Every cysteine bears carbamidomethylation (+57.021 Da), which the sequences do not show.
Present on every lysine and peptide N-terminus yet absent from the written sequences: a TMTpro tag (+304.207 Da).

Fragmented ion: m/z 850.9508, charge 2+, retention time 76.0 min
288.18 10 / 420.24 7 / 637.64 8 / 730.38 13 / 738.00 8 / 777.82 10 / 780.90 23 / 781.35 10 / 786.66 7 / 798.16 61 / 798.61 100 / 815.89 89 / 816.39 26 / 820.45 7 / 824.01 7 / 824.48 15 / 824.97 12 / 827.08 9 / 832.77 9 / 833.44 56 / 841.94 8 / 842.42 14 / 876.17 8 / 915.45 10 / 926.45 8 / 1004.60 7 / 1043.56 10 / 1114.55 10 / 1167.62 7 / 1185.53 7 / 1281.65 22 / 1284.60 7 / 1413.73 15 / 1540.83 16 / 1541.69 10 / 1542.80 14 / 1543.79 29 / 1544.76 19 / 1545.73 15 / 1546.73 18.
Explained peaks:
y2 +IR	288.18
y9	1004.60
y11 +NY	1281.65
b1 +D	420.24
b5	915.45
b6 +Q	1043.56
b7 +A	1114.55
b8 +A	1185.53
b9 +V	1284.60
b10 +E	1413.73
a4	816.39
p-H2O²⁺	841.94
Likeliest peptide: DNYFAQAAVEIR (0.99)
Modifications: only the fixed ones; Chemical formula: C70[13C]7H118N18[15N]2O23; Precursor error: +1.0 ppm; Share of listed intensity explained: 19%; Source protein: Acyl-CoA dehydrogenase (KY5_7969, A0A291QN75); Residues: 364-375

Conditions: The analysed material came from Streptomyces formicae. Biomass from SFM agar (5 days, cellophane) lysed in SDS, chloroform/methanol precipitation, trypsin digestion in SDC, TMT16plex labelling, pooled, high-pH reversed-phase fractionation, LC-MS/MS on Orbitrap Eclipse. Experimental condition: material: whole-cell biomass; medium: SFM agar; time: 5 days growth. Proteolysis: trypsin. Run on Orbitrap Eclipse, fragmented with CID. Fragments were measured at unit resolution, so match them within 0.5 m/z.